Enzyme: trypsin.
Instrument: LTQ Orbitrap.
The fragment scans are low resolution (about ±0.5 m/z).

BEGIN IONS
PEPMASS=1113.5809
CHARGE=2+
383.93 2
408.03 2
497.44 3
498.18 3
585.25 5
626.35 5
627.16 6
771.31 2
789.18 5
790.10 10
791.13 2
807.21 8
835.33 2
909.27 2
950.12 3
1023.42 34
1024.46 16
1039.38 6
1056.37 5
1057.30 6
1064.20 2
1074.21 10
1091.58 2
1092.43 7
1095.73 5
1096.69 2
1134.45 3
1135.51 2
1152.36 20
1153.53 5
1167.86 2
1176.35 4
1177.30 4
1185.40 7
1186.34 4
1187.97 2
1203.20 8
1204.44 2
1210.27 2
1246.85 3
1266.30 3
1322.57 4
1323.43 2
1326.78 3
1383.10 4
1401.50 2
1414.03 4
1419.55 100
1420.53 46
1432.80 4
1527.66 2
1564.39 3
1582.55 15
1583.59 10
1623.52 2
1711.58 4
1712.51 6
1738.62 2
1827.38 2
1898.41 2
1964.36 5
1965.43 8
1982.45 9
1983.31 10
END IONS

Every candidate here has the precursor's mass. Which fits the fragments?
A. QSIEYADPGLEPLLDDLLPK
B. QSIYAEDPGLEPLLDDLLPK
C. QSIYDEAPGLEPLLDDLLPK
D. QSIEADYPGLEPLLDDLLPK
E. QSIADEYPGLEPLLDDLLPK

The answer is E, QSIADEYPGLEPLLDDLLPK.

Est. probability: 99%
Ion assignments:
* 585.25 = y(5)
* 1023.42 = y(9)
* 1152.36 = y(10)
* 1322.57 = y(12)
* 1419.55 = y(13)
* 1582.55 = y(14)
* 1711.58 = y(15)
* 807.21 = b(7)
* 1074.21 = b(10)
* 1203.20 = b(11)
* 909.27 = y(8)-NH3
* 1134.45 = y(10)-H2O
* 1401.50 = y(13)-H2O
* 498.18 = b(5)-NH3
* 627.16 = b(6)-NH3
* 789.18 = b(7)-H2O
* 790.10 = b(7)-NH3
* 1056.37 = b(10)-H2O
* 1057.30 = b(10)-NH3
* 1185.40 = b(11)-H2O
* 1623.52 = b(15)-H2O
* 1738.62 = b(16)-H2O
* 791.13 = b(7)-NH3+i
* 1024.46 = y(9)+i
* 1153.53 = y(10)+i
* 1323.43 = y(12)+i
* 1420.53 = y(13)+i
* 1583.59 = y(14)+i